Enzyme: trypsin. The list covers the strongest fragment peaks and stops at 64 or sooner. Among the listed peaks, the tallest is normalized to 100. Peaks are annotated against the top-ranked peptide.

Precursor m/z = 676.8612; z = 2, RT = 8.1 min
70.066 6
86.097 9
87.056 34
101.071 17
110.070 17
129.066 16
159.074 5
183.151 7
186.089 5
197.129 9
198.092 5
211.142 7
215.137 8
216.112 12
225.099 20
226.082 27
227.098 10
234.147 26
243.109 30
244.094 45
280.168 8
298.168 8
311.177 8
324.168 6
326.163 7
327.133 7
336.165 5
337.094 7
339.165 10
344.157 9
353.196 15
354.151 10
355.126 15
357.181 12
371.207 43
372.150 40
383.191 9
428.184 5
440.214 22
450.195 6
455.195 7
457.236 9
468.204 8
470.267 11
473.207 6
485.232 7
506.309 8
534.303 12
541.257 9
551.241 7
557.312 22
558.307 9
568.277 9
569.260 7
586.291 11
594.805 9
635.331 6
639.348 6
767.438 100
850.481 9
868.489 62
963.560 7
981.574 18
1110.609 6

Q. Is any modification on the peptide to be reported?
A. No.

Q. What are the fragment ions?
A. 234.15 = y2 +SK, 371.21 = y3 +H, 470.27 = y4 +V, 557.31 = y5 +S, 767.44 = y7 +PI, 868.49 = y8 +T, 981.57 = y9 +L, 1110.61 = y10 +E, 129.07 = b2 +GA, 243.11 = b3 +N, 372.15 = b4 +E, 485.23 = b5 +L, 586.29 = b6 +T, 353.20 = y3-H2O, 850.48 = y8-H2O, 963.56 = y9-H2O, 639.35 = y12-H2O++, 225.10 = b3-H2O, 226.08 = b3-NH3, 354.15 = b4-H2O, 355.13 = b4-NH3, 468.20 = b5-NH3, 568.28 = b6-H2O, 569.26 = b6-NH3, 594.81 = b12-H2O++, 101.07 = a2, 344.16 = a4, 457.24 = a5, 183.15 = int(PI-CO), 186.09 = int(AN), 197.13 = int(LT-H2O), 211.14 = int(PI), 215.14 = int(LT), 244.09 = int(NE), 324.17 = int(SVH), 339.17 = int(NEL-H2O), 357.18 = int(NEL), 534.30 = int(PISVH), 70.07 = imm. P, 86.10 = imm. L/I, 87.06 = imm. N, 110.07 = imm. H, 558.31 = y5 isotope

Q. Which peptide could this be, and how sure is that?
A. GANELTPISVHSK
Assignment confidence: confident
Competing matches: -